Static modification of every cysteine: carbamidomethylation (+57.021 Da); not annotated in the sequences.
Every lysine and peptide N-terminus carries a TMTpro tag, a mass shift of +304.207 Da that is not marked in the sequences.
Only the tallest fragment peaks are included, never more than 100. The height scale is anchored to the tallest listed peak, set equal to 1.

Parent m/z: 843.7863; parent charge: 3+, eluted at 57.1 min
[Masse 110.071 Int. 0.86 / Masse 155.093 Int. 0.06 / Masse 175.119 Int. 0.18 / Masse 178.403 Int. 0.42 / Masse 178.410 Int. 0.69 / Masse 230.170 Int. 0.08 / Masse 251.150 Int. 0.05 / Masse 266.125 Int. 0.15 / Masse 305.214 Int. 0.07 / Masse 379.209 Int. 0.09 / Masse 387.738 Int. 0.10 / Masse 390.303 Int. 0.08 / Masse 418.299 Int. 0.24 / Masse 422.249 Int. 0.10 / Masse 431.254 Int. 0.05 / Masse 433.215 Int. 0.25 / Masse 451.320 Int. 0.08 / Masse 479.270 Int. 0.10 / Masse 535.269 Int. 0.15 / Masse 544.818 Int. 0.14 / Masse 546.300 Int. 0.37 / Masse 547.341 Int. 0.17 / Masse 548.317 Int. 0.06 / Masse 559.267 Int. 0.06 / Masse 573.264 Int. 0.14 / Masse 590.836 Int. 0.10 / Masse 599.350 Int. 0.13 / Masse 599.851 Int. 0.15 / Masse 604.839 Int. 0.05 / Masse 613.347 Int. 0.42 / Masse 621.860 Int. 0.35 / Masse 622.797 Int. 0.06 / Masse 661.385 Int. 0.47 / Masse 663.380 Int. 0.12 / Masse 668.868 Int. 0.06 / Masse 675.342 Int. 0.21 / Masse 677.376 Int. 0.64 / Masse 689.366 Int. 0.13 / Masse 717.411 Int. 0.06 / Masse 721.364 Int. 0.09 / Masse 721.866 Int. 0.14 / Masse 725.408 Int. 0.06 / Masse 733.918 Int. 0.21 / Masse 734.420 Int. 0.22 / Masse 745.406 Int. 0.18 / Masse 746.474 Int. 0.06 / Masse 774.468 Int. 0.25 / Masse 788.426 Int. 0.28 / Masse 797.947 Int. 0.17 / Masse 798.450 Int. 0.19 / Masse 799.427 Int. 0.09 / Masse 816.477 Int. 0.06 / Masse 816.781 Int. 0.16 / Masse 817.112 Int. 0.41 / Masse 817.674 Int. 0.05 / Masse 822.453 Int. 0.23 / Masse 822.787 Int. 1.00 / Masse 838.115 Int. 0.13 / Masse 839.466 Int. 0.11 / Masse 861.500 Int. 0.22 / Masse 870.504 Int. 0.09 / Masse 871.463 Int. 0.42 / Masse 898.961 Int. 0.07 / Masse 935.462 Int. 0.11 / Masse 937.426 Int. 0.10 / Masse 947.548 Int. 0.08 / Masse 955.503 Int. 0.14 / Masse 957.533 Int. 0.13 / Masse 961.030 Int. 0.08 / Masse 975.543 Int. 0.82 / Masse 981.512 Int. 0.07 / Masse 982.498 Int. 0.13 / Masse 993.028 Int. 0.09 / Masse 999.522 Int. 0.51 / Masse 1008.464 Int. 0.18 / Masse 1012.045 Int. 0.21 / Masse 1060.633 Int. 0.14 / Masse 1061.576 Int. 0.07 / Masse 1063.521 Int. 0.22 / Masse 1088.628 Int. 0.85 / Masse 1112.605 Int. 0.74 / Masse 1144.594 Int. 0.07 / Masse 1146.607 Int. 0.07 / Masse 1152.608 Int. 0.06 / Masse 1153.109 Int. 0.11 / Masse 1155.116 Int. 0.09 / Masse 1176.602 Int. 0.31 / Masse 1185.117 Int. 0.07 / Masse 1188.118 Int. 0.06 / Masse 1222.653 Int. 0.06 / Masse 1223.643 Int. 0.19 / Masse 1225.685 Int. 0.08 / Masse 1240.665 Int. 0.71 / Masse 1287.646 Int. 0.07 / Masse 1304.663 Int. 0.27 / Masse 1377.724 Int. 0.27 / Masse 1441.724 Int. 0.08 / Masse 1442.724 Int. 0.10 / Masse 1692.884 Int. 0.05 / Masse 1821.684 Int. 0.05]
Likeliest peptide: IENLSNLHQLQM[Oxidation]LELGSNR
Probability correct: 99%
Mods: oxidation on M12
Elemental formula: C101[13C]7H182N30[15N]2O35S
Precursor error: +1.1 ppm
Matched intensity: 63%
Backbone bonds with an ion: 16 of 18
Protein: Protein phosphatase 1 regulatory subunit 7 (PPP1R7, Q15435)
Location: 179-197
Species: Homo sapiens
Measured neutral mass: 2528.337 Da
Order not shown by the fragments: G16-N18
Explained peaks:
175.119  y1
433.215  y4
546.300  y5
675.342  y6
788.426  y7
935.462  y8
1063.521  y9
1176.602  y10
1304.663  y11
1441.724  y12
721.364  y12^2
418.299  b1
547.341  b2
661.385  b3
774.468  b4
861.500  b5
975.543  b6
1088.628  b7
1225.685  b8
613.347  b8^2
677.376  b9^2
733.918  b10^2
797.947  b11^2
871.463  b12^2
999.522  y9-CH4SO
1112.605  y10-CH4SO
1240.665  y11-CH4SO
1287.646  y11-NH3
1377.724  y12-CH4SO
689.366  y12-CH4SO^2
957.533  b6-H2O
604.839  b8-NH3^2
668.868  b9-NH3^2
725.408  b10-NH3^2
390.303  a1
746.474  a4
947.548  a6
1060.633  a7
822.453  precursor-CH4SO^3
838.115  precursor-NH3^3
251.150  internal LH
266.125  internal HQ
379.209  internal LHQ
110.071  imm. H
305.214  intact tag
721.866  y12^2 13C
734.420  b10^2 13C
798.450  b11^2 13C
1442.724  y12 13C

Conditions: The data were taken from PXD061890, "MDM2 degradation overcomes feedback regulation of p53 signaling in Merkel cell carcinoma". The sample comes from Homo sapiens. Proteins were cut into peptides with trypsin. Fragmentation was carried out by HCD, with Orbitrap Fusion Lumos as the instrument.